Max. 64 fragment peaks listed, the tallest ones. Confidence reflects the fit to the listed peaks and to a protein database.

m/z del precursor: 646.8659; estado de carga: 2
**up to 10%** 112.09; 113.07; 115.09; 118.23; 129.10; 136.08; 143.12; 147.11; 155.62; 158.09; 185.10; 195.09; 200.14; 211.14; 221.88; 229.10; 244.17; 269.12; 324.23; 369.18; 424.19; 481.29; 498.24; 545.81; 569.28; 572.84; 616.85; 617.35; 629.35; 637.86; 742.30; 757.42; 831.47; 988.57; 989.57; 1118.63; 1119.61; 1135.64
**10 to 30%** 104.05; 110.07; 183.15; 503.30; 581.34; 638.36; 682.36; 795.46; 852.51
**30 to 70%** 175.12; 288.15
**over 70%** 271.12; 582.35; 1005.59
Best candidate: MRPILLAGHER [secure]
Elemental formula: C56H97N19O14S
Calculated monoisotopic mass: 1291.7183 Da
Share of listed intensity explained: 70%
Bond coverage: 9 of 10
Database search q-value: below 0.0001
From protein: Eukaryotic translation initiation factor 3 subunit I (TIF34, A0A2H3FFC3)
Residues: 1-11
Precursor neutral mass: 1291.717 Da
Explained peaks: 175.12 is y1, 498.24 is y4, 569.28 is y5, 682.36 is y6, 795.46 is y7, 1005.59 is y9, 503.30 is y9++, 581.34 is y10++, 288.15 is b2, 852.51 is b8, 989.57 is b9, 1118.63 is b10, 158.09 is y1-NH3, 424.19 is y3-NH3, 988.57 is y9-NH3, 572.84 is y10-NH3++, 271.12 is b2-NH3, 637.86 is parent-H2O++, 638.36 is parent-NH3++, 183.15 is PI-CO internal, 195.09 is GH internal, 211.14 is PI internal, 324.23 is PIL internal, 104.05 is immonium M, 110.07 is immonium H, 112.09 is immonium R-NH3

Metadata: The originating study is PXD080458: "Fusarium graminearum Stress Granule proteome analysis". This sample is of Fusarium graminearum origin. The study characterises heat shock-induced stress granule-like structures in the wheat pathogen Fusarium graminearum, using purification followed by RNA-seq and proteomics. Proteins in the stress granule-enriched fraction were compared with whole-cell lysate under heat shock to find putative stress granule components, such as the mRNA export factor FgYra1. Sample details: extract: stress granule-enriched fraction. Cleavage enzyme: trypsin. What were the spectra measured on? Q Exactive.